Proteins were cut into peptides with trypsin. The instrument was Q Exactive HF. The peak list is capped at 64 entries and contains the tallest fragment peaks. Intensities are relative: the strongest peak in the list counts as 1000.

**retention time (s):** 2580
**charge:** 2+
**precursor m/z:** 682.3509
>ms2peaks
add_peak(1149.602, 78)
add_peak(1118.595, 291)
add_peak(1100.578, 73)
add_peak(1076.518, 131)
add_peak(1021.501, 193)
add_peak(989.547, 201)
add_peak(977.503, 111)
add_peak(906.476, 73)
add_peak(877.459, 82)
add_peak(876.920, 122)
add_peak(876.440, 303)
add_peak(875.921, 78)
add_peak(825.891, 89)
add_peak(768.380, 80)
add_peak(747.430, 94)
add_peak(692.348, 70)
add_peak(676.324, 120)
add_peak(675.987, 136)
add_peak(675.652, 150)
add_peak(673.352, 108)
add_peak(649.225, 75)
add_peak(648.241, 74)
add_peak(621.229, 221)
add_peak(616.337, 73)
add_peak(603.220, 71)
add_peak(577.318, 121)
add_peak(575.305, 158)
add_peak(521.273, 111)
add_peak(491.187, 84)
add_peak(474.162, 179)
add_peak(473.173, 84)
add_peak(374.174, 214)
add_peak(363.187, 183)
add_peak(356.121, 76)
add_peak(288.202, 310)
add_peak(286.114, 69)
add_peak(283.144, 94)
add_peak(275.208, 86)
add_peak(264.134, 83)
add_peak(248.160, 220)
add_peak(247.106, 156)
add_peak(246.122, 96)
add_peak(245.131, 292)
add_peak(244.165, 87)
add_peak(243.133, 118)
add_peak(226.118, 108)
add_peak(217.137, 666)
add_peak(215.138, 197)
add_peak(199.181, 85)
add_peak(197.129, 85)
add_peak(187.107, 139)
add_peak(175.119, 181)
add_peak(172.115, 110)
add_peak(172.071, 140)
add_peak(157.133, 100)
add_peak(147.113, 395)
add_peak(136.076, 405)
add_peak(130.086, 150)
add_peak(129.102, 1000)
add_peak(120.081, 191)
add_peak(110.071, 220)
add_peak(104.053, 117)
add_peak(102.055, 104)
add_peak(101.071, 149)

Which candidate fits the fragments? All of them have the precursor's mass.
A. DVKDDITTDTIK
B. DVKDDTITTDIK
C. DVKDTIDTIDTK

C
Looking at matched b and y ions, we get 6 for A, 6 for B and 9 for C.

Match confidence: 99%
Peaks accounted for: 129.102: y1-H2O, 147.113: y1, 248.160: y2, 1021.501: y9, 363.187: y3, 575.305: y10^2+, 130.086: y1-NH3, 187.107: a2, 577.318: y5, 1149.602: y10, 906.476: y8, 692.348: y6